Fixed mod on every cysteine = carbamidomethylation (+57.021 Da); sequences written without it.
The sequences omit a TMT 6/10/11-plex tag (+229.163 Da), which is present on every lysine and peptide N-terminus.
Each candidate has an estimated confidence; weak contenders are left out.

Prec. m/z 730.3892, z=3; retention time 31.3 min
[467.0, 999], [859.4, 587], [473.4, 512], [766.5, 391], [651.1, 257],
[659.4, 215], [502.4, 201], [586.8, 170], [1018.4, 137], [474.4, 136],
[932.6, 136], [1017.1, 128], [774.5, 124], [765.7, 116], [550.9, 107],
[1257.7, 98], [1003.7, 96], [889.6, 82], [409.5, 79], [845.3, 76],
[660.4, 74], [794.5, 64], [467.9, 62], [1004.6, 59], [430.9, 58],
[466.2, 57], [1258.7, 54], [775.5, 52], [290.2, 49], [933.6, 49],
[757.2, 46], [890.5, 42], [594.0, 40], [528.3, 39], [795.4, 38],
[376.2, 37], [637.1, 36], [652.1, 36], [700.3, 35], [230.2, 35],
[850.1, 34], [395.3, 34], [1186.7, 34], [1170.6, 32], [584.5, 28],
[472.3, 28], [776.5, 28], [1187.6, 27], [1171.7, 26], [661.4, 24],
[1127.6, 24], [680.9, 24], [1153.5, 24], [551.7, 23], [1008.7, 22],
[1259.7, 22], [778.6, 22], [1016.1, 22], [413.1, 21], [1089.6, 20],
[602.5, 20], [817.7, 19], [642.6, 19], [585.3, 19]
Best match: KTEDAPAEDDGEPK (confidence 99%)
Mods: only the fixed ones | Error: -0.5 ppm
Marked peaks:
473.4 y2+
602.5 y3+
659.4 y4+
774.5 y5+
889.6 y6+
1089.6 y8+
1186.7 y9+
594.0 y9++
1257.7 y10+
817.7 b3+
409.5 b3++
932.6 b4+
467.0 b4++
1003.7 b5+
502.4 b5++
550.9 b6++
586.8 b7++
651.1 b8++
765.7 b10++
794.5 b11++
859.4 b12++
584.5 y3-H2O+
474.4 y2+ isotope
660.4 y4+ isotope
775.5 y5+ isotope
890.5 y6+ isotope
933.6 b4+ isotope
1004.6 b5+ isotope
1187.6 y9+ isotope
1258.7 y10+ isotope

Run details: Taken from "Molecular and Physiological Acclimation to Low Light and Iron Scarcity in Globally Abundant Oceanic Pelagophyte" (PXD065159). The specimen is from Pelagomonas calceolata. Recorded for this sample: strain: CCMP1756; material: cells; medium: Aquil synthetic seawater; mixed conditions: iron replete, deplete and resupply at high and low light, day and night, plus pooled reference; fraction: 9. The proteins were cleaved with trypsin. MS/MS on LTQ Orbitrap Velos, fragmentation by CID. Expect fragment mass errors of up to 0.5 m/z.